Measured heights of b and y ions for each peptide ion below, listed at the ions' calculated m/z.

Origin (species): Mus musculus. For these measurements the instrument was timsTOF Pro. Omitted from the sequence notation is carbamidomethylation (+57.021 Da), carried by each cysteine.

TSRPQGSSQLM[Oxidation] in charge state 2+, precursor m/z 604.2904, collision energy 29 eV
345.188=39.6 <b3>,
407.196=67.3 <y3>,
494.228=43.6 <y4>,
570.299=71.3 <b5>,
581.260=52.5 <y5>,
627.321=85.2 <b6>,
638.281=71.3 <y6>,
714.353=73.3 <b7>,
801.385=79.2 <b8>,
863.393=47.5 <y8>,
929.444=100.0 <b9>,
1042.528=63.4 <b10>

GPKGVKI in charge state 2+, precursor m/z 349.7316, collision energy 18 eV
340.198=53.1 <b4>,
416.287=8.9 <y4>,
439.266=76.1 <b5>,
544.382=100.0 <y5>,
567.361=97.4 <b6>,
641.434=29.2 <y6>

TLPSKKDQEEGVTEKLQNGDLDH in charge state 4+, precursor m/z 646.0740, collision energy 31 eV
312.192=43.6 <b3>,
399.224=44.4 <b4>,
499.215=81.2 <y4>,
520.262=62.4 <y9(2+)>,
556.236=43.6 <y5>,
635.307=94.0 <y11(2+)>,
670.279=40.2 <y6>,
684.841=38.5 <y12(2+)>,
713.352=86.3 <y13(2+)>,
777.873=20.5 <y14(2+)>,
798.338=41.0 <y7>,
842.395=100.0 <y15(2+)>,
911.422=41.9 <y8>,
1027.985=7.7 <y18(2+)>,
1039.517=7.7 <y9>,
1099.550=39.3 <b20(2+)>

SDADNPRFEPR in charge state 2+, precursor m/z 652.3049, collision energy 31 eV
389.130=59.5 <b4>,
401.214=100.0 <y3>,
548.283=45.6 <y4>,
704.384=27.9 <y5>,
756.327=43.0 <b7>,
903.396=26.6 <b8>,
1032.438=79.7 <b9>

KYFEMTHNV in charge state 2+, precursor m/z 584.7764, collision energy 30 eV
369.188=13.4 <y3>,
439.234=38.8 <b3>,
470.236=26.1 <y4>,
601.276=52.2 <y5>,
699.317=25.5 <b5>,
730.319=24.8 <y6>,
800.365=16.6 <b6>,
877.387=100.0 <y7>,
937.424=33.8 <b7>,
1040.451=30.6 <y8>

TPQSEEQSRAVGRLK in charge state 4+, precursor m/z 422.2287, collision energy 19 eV
327.166=68.3 <b3>,
414.198=40.0 <b4>,
416.298=45.8 <y3>,
443.783=87.5 <y8(2+)>,
473.319=24.2 <y4>,
507.812=61.7 <y9(2+)>,
543.241=24.2 <b5>,
572.333=100.0 <y10(2+)>,
636.855=66.7 <y11(2+)>,
643.425=17.5 <y6>,
680.371=42.5 <y12(2+)>,
744.400=38.3 <y13(2+)>,
887.374=25.8 <b8>

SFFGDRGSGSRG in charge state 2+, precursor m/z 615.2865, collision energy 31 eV
439.198=96.7 <b4>,
520.247=100.0 <y6>,
676.349=56.7 <y7>,
710.326=67.8 <b6>,
767.347=31.1 <b7>,
848.397=55.6 <y9>,
854.379=34.4 <b8>,
911.401=32.2 <b9>,
998.433=45.6 <b10>

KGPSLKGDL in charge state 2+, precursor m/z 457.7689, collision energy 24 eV
304.150=32.1 <y3>,
370.208=39.8 <b4>,
432.245=44.8 <y4>,
483.293=38.1 <b5>,
545.329=38.7 <y5>,
611.388=50.3 <b6>,
632.361=65.7 <y6>,
668.409=26.5 <b7>,
729.414=46.4 <y7>,
783.436=39.8 <b8>,
786.436=100.0 <y8>

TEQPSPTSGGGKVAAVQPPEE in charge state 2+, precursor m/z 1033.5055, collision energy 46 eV
374.156=17.0 <y3>,
456.209=54.8 <b4>,
471.209=100.0 <y4>,
543.241=20.0 <b5>,
599.267=41.5 <y5>,
741.341=17.0 <b7>,
769.373=20.7 <y7>,
828.373=37.8 <b8>,
942.416=51.1 <b10>

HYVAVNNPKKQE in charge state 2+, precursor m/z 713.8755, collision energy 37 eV
301.130=37.5 <b2>,
400.198=55.7 <b3>,
404.214=100.0 <y3>,
471.235=55.7 <b4>,
570.303=29.5 <b5>,
629.362=35.2 <y5>,
684.346=62.5 <b6>,
743.405=36.4 <y6>,
857.448=25.0 <y7>,
956.516=10.2 <y8>,
1023.537=84.1 <b9>,
1027.553=37.5 <y9>